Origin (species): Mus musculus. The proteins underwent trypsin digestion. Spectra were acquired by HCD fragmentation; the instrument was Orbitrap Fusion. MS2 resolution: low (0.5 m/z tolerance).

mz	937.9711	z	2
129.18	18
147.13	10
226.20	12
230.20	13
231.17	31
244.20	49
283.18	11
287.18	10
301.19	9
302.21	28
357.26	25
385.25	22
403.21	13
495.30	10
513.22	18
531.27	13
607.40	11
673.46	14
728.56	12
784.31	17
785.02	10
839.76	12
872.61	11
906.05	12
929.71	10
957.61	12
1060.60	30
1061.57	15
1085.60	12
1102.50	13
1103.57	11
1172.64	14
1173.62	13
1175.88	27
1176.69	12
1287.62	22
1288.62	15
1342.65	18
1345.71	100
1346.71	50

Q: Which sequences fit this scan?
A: SAQTSLDSQEEATGILPK, probability 0.99

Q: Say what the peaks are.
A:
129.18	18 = y1-18
147.13	10 = y1
226.20	12 = y2-18
230.20	13 = ?
231.17	31 = ?
244.20	49 = y2
283.18	11 = ?
287.18	10 = b3
301.19	9 = ?
302.21	28 = ?
357.26	25 = y3
385.25	22 = ?
403.21	13 = ?
495.30	10 = ?
513.22	18 = ?
531.27	13 = ?
607.40	11 = ?
673.46	14 = ?
728.56	12 = ?
784.31	17 = ?
785.02	10 = ?
839.76	12 = ?
872.61	11 = ?
906.05	12 = ?
929.71	10 = ?
957.61	12 = y9
1060.60	30 = ?
1061.57	15 = ?
1085.60	12 = y10
1102.50	13 = ?
1103.57	11 = ?
1172.64	14 = y11
1173.62	13 = y11 13C
1175.88	27 = ?
1176.69	12 = ?
1287.62	22 = y12
1288.62	15 = y12 13C
1342.65	18 = ?
1345.71	100 = ?
1346.71	50 = ?

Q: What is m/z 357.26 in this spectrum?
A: m/z 357.26 is due to y3, that is, the last 3 residues (LPK), charge 1+.

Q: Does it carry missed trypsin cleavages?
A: Zero.

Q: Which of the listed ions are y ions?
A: y1, y2, y3, y9, y10, y11 and y12.